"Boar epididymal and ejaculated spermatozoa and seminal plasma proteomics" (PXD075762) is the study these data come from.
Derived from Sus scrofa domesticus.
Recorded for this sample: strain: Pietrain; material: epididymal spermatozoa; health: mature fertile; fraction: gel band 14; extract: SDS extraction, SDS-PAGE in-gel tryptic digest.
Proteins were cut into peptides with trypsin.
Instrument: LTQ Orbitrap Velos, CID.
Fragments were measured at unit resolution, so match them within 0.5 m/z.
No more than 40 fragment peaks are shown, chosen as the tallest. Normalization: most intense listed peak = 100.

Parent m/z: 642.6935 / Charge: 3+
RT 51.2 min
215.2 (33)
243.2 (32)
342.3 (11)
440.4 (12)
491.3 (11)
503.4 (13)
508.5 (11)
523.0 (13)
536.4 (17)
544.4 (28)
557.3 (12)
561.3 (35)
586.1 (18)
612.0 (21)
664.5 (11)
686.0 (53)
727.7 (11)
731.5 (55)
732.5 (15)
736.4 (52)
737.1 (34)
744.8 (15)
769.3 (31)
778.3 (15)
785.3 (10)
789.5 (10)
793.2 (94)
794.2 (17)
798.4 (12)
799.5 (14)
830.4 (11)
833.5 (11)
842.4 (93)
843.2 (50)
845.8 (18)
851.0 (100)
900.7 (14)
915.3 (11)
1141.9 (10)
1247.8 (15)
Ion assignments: y4 544.4; y6 +LQ 785.3; y9(2+) +KEQ 586.1; y11(2+) +AE 686.0; y12(2+) +T 736.4; y12(3+) 491.3; y13(2+) +L 793.2; y14(2+) +V 842.4; b2 +LE 243.2; b3 +V 342.3; y14-H2O(2+) 833.5; a2 215.2
Rank 1: LEVLTAEKEQLQQQLR
P(correct): 90%
Calculated mass: 1925.0582 Da
Mass error: +0.2 ppm
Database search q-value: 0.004
Measured neutral mass: 1925.059 Da